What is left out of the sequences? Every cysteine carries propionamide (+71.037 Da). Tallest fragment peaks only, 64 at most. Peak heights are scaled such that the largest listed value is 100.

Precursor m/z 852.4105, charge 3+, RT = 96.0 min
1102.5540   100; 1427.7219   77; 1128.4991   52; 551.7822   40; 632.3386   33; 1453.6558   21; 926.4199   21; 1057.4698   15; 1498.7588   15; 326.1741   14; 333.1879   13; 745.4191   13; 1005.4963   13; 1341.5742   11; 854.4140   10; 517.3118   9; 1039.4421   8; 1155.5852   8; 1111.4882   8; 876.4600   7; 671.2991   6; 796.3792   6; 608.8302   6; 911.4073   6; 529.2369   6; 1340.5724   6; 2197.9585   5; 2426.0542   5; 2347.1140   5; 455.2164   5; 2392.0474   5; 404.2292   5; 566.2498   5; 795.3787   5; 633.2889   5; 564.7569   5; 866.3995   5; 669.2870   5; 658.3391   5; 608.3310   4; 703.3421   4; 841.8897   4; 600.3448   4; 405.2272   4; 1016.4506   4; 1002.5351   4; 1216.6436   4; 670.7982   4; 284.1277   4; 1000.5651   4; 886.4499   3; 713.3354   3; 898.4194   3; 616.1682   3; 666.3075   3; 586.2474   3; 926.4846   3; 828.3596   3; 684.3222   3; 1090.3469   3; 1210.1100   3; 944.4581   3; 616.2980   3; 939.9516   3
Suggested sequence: VANCSLGTATIISENLNNEVM(ox)M(ox)K (prob. 0.60); alternatively none of these (prob. 0.40)
Marked peaks:
1102.5540   100 b11; 1427.7219   77 none; 1128.4991   52 none; 551.7822   40 none; 632.3386   33 none; 1453.6558   21 y12; 926.4199   21 none; 1057.4698   15 none; 1498.7588   15 none; 326.1741   14 none; 333.1879   13 none; 745.4191   13 none; 1005.4963   13 y18^2; 1341.5742   11 none; 854.4140   10 none; 517.3118   9 none; 1039.4421   8 none; 1155.5852   8 none; 1111.4882   8 none; 876.4600   7 none; 671.2991   6 none; 796.3792   6 none; 608.8302   6 none; 911.4073   6 none; 529.2369   6 none; 1340.5724   6 y11; 2197.9585   5 none; 2426.0542   5 none; 2347.1140   5 none; 455.2164   5 none; 2392.0474   5 b22-NH3; 404.2292   5 none; 566.2498   5 none; 795.3787   5 none; 633.2889   5 none; 564.7569   5 none; 866.3995   5 none; 669.2870   5 y5; 658.3391   5 none; 608.3310   4 none; 703.3421   4 none; 841.8897   4 none; 600.3448   4 none; 405.2272   4 none; 1016.4506   4 none; 1002.5351   4 none; 1216.6436   4 none; 670.7982   4 y11^2; 284.1277   4 none; 1000.5651   4 none; 886.4499   3 none; 713.3354   3 none; 898.4194   3 none; 616.1682   3 none; 666.3075   3 none; 586.2474   3 none; 926.4846   3 none; 828.3596   3 none; 684.3222   3 none; 1090.3469   3 none; 1210.1100   3 none; 944.4581   3 none; 616.2980   3 none; 939.9516   3 y17-H2O^2

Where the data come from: Organism of origin: Homo sapiens. Recorded for this sample: material: cerebral cortex; clinical group: chronic traumatic encephalopathy; extract: sarkosyl-insoluble fraction. The proteins underwent trypsin digestion. Mass spectrometer: timsTOF Pro.